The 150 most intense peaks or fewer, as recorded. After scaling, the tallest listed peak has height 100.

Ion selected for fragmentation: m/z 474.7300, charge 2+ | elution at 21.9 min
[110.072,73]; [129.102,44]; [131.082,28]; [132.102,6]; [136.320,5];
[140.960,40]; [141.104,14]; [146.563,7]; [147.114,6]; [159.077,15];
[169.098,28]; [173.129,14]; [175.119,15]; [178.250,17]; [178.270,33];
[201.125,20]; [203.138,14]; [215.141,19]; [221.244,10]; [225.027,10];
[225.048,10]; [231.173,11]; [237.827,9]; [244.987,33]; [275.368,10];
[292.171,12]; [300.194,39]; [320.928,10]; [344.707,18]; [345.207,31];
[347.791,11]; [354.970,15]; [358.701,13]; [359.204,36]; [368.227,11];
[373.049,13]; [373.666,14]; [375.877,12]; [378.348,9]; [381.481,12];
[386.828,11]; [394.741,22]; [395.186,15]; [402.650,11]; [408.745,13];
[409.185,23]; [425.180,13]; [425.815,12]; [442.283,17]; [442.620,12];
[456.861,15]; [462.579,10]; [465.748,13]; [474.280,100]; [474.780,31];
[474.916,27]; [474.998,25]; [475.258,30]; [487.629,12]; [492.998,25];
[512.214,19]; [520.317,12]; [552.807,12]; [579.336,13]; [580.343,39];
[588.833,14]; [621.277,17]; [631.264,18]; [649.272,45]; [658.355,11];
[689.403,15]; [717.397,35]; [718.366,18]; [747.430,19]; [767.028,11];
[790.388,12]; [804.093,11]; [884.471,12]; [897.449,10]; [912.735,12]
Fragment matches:
132.102,y1
203.138,y2
300.194,y3
790.388,y7
159.077,b2
425.180,b4
512.214,b5
649.272,b6
373.666,b7^2
409.185,b8^2
631.264,b6-18
131.082,a2
621.277,a6
110.072,H immonium
Candidates, best first:
* SAEHSHPAL - 0.99
Modifications: none
Elemental formula: C40H61N13O14
Intensity explained: 22%
Bonds covered: 6 of 8
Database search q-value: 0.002
Neutral mass: 947.445 Da

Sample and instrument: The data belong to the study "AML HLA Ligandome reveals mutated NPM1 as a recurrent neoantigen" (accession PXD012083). The sample derives from Homo sapiens. Sample details: clinical group: acute myeloid leukemia; extract: HLA-bound peptides (immunoprecipitation). Sample preparation did not include digestion with a protease. Spectra were acquired by HCD fragmentation.